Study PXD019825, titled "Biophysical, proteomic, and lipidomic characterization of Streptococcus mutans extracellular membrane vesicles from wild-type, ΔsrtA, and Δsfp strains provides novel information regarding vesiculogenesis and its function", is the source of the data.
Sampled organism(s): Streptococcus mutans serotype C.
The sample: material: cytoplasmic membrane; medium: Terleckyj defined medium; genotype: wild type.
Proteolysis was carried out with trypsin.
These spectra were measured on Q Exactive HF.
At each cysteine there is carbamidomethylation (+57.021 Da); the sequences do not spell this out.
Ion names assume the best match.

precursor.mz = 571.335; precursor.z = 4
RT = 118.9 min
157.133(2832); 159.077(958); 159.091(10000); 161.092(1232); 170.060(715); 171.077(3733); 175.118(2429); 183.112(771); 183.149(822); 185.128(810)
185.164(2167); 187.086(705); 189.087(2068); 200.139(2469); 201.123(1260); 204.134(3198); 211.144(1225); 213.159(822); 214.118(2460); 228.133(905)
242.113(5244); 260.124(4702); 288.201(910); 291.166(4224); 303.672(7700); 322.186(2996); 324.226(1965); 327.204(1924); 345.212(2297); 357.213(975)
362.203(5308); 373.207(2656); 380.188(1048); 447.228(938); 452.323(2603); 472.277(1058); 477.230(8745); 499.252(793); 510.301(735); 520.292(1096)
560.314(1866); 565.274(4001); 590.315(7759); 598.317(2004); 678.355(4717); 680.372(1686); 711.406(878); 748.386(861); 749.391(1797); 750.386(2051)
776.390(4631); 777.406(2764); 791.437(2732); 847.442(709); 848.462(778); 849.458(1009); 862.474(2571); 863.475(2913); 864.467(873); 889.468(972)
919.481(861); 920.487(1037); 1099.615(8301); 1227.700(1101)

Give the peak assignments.
204.13 y2, 291.17 y3, 362.20 y4, 477.23 y5, 590.32 y6, 776.39 y7, 889.47 y8, 1099.62 y10, 1227.70 y11, 189.09 b2, 260.12 b3, 373.21 b4, 472.28 b5, 380.19 y7-NH3++, 171.08 b2-H2O, 242.11 b3-H2O, 598.32 b7-H2O, 711.41 b8-H2O, 161.09 a2, 345.21 a4, 157.13 int AI-CO, 159.08 int SA, 183.11 int SL-H2O, 183.15 int PL-CO, 185.13 int AI, 185.16 int IV-CO, 200.14 int NI-CO, 201.12 int SL, 211.14 int PL, 213.16 int IV, 214.12 int VN, 228.13 int NI, 324.23 int PLL, 327.20 int LVN, 357.21 int IVGS, 452.32 int IKPL, 159.09 W immonium

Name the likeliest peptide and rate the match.
TSAIVGSLVNIKPLLWLDASGK
Confidence: very strong, 99%

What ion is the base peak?
The peak at m/z 159.091 is W immonium: the immonium ion of tryptophan.

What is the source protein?
DegV family protein (IGS65_008460, A0AAX1K1S5), residues 180 to 201.

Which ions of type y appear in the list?
y2, y3, y4, y5, y6, y7, y8, y10 and y11.